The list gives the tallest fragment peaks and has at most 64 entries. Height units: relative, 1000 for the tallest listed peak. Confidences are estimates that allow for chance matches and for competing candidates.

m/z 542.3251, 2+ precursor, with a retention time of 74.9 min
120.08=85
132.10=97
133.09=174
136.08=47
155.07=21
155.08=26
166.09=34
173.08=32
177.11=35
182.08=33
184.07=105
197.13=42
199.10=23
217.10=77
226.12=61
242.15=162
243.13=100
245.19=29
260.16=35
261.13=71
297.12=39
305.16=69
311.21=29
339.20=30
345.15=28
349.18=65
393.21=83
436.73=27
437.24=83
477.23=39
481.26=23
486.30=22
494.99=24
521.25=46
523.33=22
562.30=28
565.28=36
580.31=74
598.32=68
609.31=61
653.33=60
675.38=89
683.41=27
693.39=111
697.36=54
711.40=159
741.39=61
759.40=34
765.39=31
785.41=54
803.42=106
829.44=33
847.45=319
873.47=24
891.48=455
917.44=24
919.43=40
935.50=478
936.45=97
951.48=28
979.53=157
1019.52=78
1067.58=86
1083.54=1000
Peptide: GPALSTALLQL
Reliability: very strong, 99%
PTMs: none
Theoretical neutral mass: 1082.6336 Da
Mass error: +1.9 ppm
Share of listed intensity explained: 17%
Bonds covered: 7 of 10
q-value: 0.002
Protein match: Ribonucleoprotein PTB-binding 1 (RAVER1, Q8IY67)
Neutral mass: 1082.636 Da
Order not fixed by the main ion series: G1-P2, S5-A7
Peak identities: y1 at 132.10, b2 at 155.08, b3 at 226.12, y2-H2O at 242.15, y2-NH3 at 243.13, y2 at 260.16, a4 at 311.21, b4 at 339.20, b7-H2O at 580.31, b7 at 598.32, a8 at 683.41, b8-H2O at 693.39, b8 at 711.40

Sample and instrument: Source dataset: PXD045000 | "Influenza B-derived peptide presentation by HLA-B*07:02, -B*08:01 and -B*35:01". Organism(s): Homo sapiens. Experimental condition: strain: C1R.B*35:01; material: B-lymphoblastoid cells; genotype: transfected with HLA-B*35:01; treatment: uninfected; extract: HLA class I peptides immunopurified with W6/32 antibody; fraction: pool 8. The peptides under study were measured in the absence of a protease digestion step. MS instrument: Q Exactive.